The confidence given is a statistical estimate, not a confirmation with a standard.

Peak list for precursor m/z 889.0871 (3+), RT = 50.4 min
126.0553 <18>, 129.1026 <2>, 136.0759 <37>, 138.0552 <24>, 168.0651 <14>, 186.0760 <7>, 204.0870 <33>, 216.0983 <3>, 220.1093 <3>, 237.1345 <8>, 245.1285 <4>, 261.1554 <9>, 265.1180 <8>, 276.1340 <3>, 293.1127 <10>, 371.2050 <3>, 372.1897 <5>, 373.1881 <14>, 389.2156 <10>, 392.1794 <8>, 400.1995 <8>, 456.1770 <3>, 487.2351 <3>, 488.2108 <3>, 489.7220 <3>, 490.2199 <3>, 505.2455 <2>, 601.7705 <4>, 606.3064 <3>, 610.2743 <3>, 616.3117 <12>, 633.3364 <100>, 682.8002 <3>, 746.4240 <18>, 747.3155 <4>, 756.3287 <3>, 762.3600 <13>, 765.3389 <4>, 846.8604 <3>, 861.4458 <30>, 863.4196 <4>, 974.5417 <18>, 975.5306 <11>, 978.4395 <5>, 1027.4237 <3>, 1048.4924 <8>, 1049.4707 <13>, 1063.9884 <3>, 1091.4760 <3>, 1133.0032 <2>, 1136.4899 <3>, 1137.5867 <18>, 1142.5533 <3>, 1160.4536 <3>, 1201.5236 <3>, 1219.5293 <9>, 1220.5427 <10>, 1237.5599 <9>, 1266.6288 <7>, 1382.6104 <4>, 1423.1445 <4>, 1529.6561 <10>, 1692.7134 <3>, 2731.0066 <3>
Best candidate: VHYAYQTNASTYEYIDIPFQNK
Assignment confidence: 99%
Lower-ranked matches: -
Formula: C123H173N29O38; Error: -3.8 ppm; From protein: Noelin (OLFM1, Q99784); Protein positions: 424-445; Measured neutral mass: 2664.239 Da; Order not fixed by the main ion series: V1-H2, A4-Q6, N8-A9, S10-Y12, P18-F19, N21-K22
Peak identities: [(129.1026, "y1-H2O"), (136.0759, "imm Y"), (216.0983, "int TN"), (237.1345, "b2"), (245.1285, "int PF"), (261.1554, "y2"), (265.1180, "int TY"), (276.1340, "int FQ"), (293.1127, "int YE"), (371.2050, "y3-H2O"), (372.1897, "y3-NH3"), (373.1881, "int PFQ"), (389.2156, "y3"), (400.1995, "b3"), (456.1770, "int YEY"), (487.2351, "int PFQN"), (610.2743, "b11-NH3++"), (616.3117, "y5-NH3"), (633.3364, "y5"), (746.4240, "y6"), (756.3287, "b13-NH3++"), (762.3600, "b6"), (861.4458, "y7"), (863.4196, "b7"), (974.5417, "y8"), (1048.4924, "b9"), (1137.5867, "y9"), (1219.5293, "b11-NH3"), (1220.5427, "b11-NH3 13C"), (1266.6288, "y10"), (1382.6104, "b12-NH3")]

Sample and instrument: Sample organism: Homo sapiens. Peptides were produced with trypsin as the protease. Fragmented by HCD.